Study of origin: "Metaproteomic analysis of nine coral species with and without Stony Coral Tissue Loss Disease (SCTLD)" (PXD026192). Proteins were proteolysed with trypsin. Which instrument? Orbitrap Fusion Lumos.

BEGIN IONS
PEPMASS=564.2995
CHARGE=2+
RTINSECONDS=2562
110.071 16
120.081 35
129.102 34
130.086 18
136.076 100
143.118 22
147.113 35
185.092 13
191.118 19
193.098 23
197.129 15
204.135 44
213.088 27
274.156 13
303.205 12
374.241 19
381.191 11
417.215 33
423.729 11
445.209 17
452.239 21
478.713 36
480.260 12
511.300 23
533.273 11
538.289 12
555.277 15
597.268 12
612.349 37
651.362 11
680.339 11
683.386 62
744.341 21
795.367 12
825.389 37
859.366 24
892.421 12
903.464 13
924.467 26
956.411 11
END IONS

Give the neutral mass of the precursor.
Take the m/z, subtract 1.00728, multiply what remains by 2, and you get 1126.584 Da.

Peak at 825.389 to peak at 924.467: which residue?
The difference is 99.078, which corresponds to valine (V), residue mass 99.068.

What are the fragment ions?
147.113 is y_1; 204.135 is y_2; 303.205 is y_3; 374.241 is y_4; 511.300 is y_5; 612.349 is y_6; 683.386 is y_7; 423.729 is y_8++; 903.464 is y_9; 452.239 is y_9++; 445.209 is b_4; 825.389 is b_8; 924.467 is b_9; 129.102 is y_1-H2O; 130.086 is y_1-NH3; 197.129 is a_2; 417.215 is a_4; 381.191 is internal ATHA; 110.071 is immonium H; 136.076 is immonium Y

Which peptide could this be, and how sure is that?
1) (pyro)-QLGYATHAVGK, very high

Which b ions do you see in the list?
b4, b8 and b9.